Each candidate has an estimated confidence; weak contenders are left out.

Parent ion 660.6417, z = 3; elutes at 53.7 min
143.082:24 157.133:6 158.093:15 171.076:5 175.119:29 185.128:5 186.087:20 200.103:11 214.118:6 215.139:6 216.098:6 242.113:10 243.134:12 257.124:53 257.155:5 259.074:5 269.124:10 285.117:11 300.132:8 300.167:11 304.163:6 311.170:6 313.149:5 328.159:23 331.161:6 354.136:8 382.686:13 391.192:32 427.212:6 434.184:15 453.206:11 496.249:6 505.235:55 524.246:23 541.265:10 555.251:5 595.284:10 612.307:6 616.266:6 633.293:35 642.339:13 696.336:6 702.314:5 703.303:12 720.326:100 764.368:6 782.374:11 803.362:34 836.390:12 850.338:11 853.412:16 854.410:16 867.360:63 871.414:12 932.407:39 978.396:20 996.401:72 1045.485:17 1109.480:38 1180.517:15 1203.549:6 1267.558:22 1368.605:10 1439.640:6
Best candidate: AANAGGVATSALEM[+15.9949]SQNSER
Assignment confidence: confident
Chemical formula: C77H130N26O33S
Theoretical neutral mass: 1978.9014 Da
Precursor mass error: +0.9 ppm
Explained intensity: 87%
Order not fixed by the main ion series: G5-V7
Matched peaks:
  720.326 y6
  996.401 y8
  867.360 y7
  505.235 y4
  257.124 b3
  932.407 y8-CH4SO
  1109.480 y9
  633.293 y5
  803.362 y7-CH4SO
  391.192 y3
  175.119 y1
  143.082 b2
  524.246 b7-NH3
  328.159 b4
  1267.558 y11
  186.087 AN internal
  978.396 y8-H2O
  1045.485 y9-CH4SO
  854.410 b11-NH3
  853.412 b11-H2O
  158.093 y1-NH3
  434.184 y7++
  1180.517 y10
  871.414 b11
  703.303 y6-NH3
  243.134 LE internal
  300.167 a4
  782.374 b10-H2O
  850.338 y7-NH3
  541.265 b7
  1368.605 y12
  595.284 b8-NH3
  300.132 NAGG internal
  157.133 AL-CO internal
  214.118 GGV internal
  1203.549 y11-CH4SO
  612.307 b8
  616.266 y5-NH3
  304.163 y2
  696.336 b9-NH3
  1439.640 y13
  216.098 SQ internal
  331.161 ATSA internal
  215.139 LE-CO internal
  702.314 y6-H2O
  555.251 y9++
  185.128 AL internal

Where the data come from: Enzyme used for proteolysis: trypsin.